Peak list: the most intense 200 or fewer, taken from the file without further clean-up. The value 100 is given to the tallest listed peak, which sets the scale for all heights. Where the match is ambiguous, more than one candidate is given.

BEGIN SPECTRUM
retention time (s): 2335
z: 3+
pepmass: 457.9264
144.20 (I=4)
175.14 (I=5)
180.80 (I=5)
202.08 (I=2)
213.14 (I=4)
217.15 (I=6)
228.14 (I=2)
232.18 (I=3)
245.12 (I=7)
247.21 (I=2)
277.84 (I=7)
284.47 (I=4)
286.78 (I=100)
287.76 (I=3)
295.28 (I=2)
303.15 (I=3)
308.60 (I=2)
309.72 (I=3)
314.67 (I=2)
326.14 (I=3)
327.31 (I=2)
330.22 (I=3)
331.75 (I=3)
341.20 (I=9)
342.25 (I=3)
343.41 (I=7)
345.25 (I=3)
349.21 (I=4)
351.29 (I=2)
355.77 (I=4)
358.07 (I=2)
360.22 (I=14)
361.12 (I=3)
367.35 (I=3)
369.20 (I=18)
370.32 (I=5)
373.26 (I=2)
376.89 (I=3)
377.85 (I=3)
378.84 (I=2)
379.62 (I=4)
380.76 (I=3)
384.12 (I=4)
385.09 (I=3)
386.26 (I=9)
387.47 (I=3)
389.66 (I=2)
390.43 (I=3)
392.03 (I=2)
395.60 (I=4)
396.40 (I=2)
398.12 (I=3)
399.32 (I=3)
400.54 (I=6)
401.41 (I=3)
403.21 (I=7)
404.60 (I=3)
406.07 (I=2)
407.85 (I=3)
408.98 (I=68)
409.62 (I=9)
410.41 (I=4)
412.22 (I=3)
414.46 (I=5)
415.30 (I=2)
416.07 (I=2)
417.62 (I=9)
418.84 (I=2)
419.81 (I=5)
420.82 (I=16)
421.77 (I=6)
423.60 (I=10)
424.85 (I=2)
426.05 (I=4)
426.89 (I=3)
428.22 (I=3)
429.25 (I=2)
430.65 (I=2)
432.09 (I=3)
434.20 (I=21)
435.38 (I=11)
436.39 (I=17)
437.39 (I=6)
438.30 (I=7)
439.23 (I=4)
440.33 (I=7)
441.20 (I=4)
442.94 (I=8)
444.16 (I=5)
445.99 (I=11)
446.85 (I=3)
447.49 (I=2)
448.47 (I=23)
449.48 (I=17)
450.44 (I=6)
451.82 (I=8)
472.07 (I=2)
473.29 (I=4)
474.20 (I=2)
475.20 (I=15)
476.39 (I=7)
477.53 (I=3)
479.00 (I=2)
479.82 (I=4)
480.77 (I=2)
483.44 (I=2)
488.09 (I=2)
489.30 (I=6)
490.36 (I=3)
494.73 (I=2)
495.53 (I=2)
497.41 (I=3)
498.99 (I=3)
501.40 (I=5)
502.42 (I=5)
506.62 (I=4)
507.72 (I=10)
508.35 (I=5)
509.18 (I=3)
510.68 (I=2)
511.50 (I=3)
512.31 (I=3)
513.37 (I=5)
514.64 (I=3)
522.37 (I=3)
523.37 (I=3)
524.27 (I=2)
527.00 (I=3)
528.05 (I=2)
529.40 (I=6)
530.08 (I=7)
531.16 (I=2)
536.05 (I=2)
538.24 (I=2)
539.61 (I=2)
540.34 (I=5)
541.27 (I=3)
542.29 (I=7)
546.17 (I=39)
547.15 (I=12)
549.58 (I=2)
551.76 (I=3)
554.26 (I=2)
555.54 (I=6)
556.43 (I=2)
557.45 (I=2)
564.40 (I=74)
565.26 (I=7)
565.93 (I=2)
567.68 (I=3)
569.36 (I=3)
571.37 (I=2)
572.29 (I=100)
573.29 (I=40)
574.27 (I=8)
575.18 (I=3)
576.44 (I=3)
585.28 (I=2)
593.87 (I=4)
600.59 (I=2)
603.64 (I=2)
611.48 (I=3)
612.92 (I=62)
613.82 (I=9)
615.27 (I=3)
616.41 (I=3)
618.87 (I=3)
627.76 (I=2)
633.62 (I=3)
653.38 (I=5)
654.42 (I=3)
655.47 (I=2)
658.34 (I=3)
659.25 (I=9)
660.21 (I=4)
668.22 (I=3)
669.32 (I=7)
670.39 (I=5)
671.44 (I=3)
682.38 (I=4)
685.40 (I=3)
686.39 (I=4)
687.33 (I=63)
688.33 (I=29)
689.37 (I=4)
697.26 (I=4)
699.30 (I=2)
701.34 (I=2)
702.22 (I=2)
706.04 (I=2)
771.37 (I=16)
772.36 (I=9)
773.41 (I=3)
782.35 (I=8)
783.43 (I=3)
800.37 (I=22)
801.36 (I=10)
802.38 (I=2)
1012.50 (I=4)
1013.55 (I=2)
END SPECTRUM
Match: FPLDTLIPDGKR
P(correct): 0.99
Precursor error: +1.1 ppm
Share of listed intensity explained: 44%
Bond coverage: 10 of 11
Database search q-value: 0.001
Species: Homo sapiens
Order taken from the database: T5-L6
Annotation: y1 175.14 | b2 245.12 | y5++ 286.78 | y2 303.15 | y3 360.22 | y3 M+1 361.12 | y11+++ 408.98 | b4 473.29 | b4 M+1 474.20 | y4 475.20 | y4 M+1 476.39 | y9++ 507.72 | y10++ 564.40 | y5 572.29 | y5 M+1 573.29 | y11++ 612.92 | y6 685.40 | b6 687.33 | b6 M+1 688.33 | b7 800.37 | b7 M+1 801.36 | b9 1012.50 | b9 M+1 1013.55

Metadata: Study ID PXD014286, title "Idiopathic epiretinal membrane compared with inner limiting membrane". Sample from Homo sapiens. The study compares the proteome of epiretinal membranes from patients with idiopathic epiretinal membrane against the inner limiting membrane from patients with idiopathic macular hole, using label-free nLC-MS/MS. Sample details: material: epiretinal membrane; clinical group: idiopathic epiretinal membrane. Proteins were proteolysed with trypsin. Spectra were recorded on Orbitrap Fusion using CID fragmentation. MS2 resolution: low (0.5 m/z tolerance).